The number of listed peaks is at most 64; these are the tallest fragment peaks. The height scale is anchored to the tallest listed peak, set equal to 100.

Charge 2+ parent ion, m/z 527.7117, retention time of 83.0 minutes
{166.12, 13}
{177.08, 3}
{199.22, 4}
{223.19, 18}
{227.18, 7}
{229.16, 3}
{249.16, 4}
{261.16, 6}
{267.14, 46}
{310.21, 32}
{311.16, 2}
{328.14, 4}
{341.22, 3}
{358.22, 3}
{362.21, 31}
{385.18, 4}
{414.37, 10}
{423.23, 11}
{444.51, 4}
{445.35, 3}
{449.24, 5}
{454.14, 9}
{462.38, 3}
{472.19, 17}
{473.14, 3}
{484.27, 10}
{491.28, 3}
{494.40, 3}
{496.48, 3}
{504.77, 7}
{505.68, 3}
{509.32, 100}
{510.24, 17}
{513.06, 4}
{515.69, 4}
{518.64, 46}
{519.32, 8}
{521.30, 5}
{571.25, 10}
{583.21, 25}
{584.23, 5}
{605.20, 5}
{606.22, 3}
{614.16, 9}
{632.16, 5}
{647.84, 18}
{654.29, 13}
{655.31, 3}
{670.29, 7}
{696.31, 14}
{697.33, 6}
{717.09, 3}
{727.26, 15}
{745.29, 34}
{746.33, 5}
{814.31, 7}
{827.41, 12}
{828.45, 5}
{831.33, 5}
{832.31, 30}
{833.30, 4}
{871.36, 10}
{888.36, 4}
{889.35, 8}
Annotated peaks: 166.12 y1 | 199.22 b2 | 223.19 y2 | 310.21 y3 | 328.14 b3 | 385.18 b4 | 423.23 y4 | 454.14 b5-H2O | 472.19 b5 | 473.14 b5 isotope | 518.64 p-H2O^2 | 583.21 y5 | 584.23 y5 isotope | 614.16 b6-H2O | 632.16 b6 | 670.29 y6 | 727.26 y7 or b7-H2O | 745.29 b7 | 746.33 b7 isotope | 814.31 b8-H2O | 832.31 b8 | 833.30 b8 isotope | 871.36 b9-H2O | 889.35 b9
Potential peptides:
* (pyro)-QSEGSC(cam)ISGF (99%)
PTMs: cyclisation to pyroglutamate on the N-terminus and carbamidomethylation on C6; Calculated mass: 1053.4073 Da; Intensity explained: 45%; Cleavages seen: 8 of 9; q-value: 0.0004; Residues whose order the peaks leave open: Q1-S2

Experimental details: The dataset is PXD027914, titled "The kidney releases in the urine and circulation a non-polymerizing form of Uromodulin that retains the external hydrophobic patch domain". Sample: Homo sapiens. Sample details: method: Orbitrap Fusion Lumos, chymotrypsin digest, CID. Enzyme used for proteolysis: chymotrypsin. The peptide ions were fragmented by CID. Low-resolution MS/MS; allow 0.5 m/z on fragment masses.